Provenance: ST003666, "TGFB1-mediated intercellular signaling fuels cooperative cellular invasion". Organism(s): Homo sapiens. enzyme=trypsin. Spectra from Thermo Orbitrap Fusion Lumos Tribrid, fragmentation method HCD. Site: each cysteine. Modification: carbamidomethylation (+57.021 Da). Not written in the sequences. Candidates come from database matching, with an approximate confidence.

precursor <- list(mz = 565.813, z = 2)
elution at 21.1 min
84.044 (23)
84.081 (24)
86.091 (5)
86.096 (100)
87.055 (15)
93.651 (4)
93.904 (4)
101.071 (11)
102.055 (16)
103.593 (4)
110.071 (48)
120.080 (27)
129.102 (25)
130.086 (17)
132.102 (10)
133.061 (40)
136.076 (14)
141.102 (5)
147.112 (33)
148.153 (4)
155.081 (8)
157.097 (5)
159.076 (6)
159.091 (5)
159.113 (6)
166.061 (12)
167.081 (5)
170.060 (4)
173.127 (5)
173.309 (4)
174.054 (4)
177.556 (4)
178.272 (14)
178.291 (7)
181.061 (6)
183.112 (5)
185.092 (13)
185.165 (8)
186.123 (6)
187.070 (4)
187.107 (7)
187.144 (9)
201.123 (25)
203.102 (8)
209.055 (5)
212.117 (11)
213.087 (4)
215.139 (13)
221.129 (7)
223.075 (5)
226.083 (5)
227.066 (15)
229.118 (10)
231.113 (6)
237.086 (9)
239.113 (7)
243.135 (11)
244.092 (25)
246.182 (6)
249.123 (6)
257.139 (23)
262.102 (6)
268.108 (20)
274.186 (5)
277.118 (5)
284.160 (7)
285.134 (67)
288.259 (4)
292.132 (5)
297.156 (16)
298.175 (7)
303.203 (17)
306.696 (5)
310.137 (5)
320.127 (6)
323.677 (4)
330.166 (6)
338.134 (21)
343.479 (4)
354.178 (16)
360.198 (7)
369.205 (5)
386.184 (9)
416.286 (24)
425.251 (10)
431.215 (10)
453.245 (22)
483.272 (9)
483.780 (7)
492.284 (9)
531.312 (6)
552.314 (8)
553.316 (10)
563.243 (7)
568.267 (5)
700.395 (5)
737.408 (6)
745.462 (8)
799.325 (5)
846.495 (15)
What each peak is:
147.112,y1
246.182,y2
303.203,y3
416.286,y4
531.312,y5
846.495,y8
492.284,y9++
285.134,b2
386.184,b3
129.102,y1-H2O
130.086,y1-NH3
483.272,y9-H2O++
257.139,a2
330.166,int. TID
431.215,int. TTID
453.245,int. HTTI
84.081,immonium K-NH3
86.096,immonium L/I
110.071,immonium H
120.080,immonium F
Match: FHTTIDIGVK
Assignment confidence: secure, 99%
Close rivals: none close
PTMs: none
Chemical formula: C52H83N13O15
Monoisotopic mass: 1129.6132 Da
Cleavages seen: 8 of 9
Protein: Calponin-3 (CNN3, Q15417)
Neutral mass: 1129.611 Da
Termini: one end was not made by the enzyme
Order not fixed by the main ion series: T4-I5